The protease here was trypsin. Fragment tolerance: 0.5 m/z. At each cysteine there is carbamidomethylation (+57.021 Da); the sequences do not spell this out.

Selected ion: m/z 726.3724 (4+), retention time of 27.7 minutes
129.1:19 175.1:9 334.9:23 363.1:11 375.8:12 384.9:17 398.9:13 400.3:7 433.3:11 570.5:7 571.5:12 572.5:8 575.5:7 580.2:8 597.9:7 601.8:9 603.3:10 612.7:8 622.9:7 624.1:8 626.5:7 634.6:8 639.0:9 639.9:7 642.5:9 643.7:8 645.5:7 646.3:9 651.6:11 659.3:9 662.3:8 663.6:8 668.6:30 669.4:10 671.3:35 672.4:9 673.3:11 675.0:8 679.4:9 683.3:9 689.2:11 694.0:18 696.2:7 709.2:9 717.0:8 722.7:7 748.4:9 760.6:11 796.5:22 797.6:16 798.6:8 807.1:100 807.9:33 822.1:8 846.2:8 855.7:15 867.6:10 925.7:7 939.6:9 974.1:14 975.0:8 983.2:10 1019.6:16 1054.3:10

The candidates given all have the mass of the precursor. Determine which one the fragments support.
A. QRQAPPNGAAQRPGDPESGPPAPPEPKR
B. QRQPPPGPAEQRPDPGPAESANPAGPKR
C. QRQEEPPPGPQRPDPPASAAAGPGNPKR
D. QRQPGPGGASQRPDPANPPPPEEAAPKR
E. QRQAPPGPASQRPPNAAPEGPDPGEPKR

C, which is QRQEEPPPGPQRPDPPASAAAGPGNPKR. Matched ions (b and y): 9 for A, 11 for B, 25 for C, 12 for D and 8 for E.

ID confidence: 99%
Annotation:
y1: 175.1
y3: 400.3
y5: 571.5
y6: 668.6
y6++: 334.9
y8: 796.5
y8++: 398.9
y9: 867.6
y14++: 646.3
y27+++: 925.7
b5: 671.3
b6++: 384.9
b7++: 433.3
b14++: 807.1
b15++: 855.7
b17++: 939.6
b18++: 983.2
b20++: 1054.3
b18-H2O++: 974.1
b9 or y21++: 1019.6
y6 isotope: 669.4
b5 isotope: 672.4